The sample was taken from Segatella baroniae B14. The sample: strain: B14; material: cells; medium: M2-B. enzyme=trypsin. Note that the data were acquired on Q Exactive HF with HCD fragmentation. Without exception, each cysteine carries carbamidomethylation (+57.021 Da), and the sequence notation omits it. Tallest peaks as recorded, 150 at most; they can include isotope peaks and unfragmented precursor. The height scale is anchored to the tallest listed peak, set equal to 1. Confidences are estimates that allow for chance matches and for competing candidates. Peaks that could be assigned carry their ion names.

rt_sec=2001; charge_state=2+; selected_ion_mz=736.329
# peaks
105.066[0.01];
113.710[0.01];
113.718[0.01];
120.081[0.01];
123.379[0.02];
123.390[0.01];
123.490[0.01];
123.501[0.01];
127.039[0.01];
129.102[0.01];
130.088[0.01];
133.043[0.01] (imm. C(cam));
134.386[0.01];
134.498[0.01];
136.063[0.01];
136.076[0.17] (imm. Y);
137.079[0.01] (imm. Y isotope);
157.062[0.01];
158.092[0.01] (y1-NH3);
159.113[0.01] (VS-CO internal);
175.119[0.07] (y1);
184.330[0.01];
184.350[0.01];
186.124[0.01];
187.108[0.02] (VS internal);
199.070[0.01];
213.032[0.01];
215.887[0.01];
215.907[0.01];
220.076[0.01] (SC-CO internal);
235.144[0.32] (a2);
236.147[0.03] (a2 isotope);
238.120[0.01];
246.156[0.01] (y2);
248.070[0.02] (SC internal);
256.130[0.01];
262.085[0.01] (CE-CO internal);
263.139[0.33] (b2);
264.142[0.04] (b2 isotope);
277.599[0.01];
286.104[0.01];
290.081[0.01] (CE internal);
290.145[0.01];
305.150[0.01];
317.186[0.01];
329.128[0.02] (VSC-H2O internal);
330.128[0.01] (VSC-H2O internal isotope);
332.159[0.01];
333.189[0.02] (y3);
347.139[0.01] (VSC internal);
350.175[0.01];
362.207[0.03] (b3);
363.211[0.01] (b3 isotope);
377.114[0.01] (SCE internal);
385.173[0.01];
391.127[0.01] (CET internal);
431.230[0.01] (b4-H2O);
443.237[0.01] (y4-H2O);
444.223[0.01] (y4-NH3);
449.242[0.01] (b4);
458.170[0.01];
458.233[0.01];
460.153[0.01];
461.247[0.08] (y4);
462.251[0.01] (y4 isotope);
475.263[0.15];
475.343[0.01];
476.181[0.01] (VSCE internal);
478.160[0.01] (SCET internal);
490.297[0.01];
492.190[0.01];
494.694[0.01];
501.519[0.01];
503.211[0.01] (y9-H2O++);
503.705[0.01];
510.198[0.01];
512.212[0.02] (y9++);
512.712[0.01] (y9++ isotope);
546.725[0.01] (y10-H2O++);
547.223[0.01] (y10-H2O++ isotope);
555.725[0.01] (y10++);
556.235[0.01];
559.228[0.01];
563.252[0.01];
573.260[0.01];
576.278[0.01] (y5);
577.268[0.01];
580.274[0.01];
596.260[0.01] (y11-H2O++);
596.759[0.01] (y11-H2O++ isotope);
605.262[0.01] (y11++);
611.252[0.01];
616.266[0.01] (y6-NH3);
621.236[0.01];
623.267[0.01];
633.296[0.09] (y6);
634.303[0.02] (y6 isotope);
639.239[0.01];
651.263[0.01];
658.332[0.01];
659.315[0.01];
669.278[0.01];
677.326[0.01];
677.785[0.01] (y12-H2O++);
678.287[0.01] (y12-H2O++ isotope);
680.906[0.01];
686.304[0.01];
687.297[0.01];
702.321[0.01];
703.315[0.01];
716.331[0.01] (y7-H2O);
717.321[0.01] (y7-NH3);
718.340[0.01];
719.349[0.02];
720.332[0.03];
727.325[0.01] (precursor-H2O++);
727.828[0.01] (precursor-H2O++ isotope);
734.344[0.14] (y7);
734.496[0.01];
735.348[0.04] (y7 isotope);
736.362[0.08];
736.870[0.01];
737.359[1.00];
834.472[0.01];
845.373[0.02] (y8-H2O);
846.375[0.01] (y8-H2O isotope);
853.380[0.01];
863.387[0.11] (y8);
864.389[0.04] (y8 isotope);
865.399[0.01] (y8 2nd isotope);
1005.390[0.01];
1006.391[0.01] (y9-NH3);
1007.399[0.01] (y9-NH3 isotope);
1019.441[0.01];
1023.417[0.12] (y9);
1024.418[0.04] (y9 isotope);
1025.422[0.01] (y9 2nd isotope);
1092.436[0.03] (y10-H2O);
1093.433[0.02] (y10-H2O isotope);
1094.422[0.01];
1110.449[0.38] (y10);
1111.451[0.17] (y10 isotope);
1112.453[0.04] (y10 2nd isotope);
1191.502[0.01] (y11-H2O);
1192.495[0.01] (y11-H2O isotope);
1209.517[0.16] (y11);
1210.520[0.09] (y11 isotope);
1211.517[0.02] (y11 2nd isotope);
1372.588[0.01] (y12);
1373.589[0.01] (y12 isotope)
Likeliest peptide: VYVSCETGDQSAR
Posterior probability: 0.99
Competing matches: n/a
PTMs: only the fixed ones
Calculated mass: 1470.6409 Da
Bonds covered: 12 of 12
Order not shown by the fragments: none